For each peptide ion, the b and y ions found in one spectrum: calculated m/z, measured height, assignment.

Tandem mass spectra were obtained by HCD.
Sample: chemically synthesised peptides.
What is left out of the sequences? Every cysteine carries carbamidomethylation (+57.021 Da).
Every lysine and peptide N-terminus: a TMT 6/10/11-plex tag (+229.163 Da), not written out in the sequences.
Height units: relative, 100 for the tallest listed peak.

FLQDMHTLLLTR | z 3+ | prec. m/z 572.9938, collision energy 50
175.1190 43.3 y1
276.1666 10.0 y2
377.2386 93.3 b1
389.2507 10.0 y3
490.3227 50.0 b2
502.3347 13.3 y4
615.4188 16.7 y5
618.3813 25.0 b3
716.4665 15.0 y6
733.4082 100.0 b4
853.5254 3.3 y7
864.4487 10.0 b5

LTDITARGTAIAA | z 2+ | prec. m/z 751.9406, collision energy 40
161.0921 13.5 y2
343.2543 60.8 b1
444.3019 12.2 b2
500.8031 10.8 b7^2
529.3138 4.1 b8^2
559.3289 100.0 b3
579.8376 10.8 b9^2
615.3562 23.0 b10^2
659.3835 9.5 y7
671.8983 13.5 b11^2
672.4130 51.4 b4
707.4168 14.9 b12^2
730.4206 24.3 y8
773.4606 32.4 b5
831.4683 10.8 y9
844.4977 25.7 b6
944.5524 54.1 y10
1059.5793 9.5 y11
1160.6270 23.0 y12
1229.7051 4.1 b10

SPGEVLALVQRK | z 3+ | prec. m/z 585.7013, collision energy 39
317.2022 57.5 b1
330.7213 2.5 y3^2
376.2757 27.5 y1
380.2556 5.0 y4^2
436.7976 5.0 y5^2
471.2765 2.5 b3
472.3161 7.5 y6^2
528.8582 5.0 y7^2
578.3924 17.5 y8^2
600.3190 30.0 b4
642.9137 2.5 y9^2
660.4354 5.0 y3
671.4244 10.0 y10^2
690.4141 5.0 b11^2
719.9508 100.0 y11^2
759.5038 5.0 y4
812.4716 10.0 b6
872.5879 5.0 y5
883.5087 15.0 b7
943.6250 7.5 y6
996.5927 5.0 b8
1056.7091 5.0 y7

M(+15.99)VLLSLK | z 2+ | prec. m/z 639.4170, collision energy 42
376.2757 91.0 y1
377.2056 42.0 b1
476.2740 19.0 b2
489.3598 47.0 y2
576.3918 100.0 y3
589.3581 14.0 b3
689.4759 63.0 y4
702.4421 8.0 b4
789.4742 5.0 b5
802.5599 45.0 y5
901.6284 25.0 y6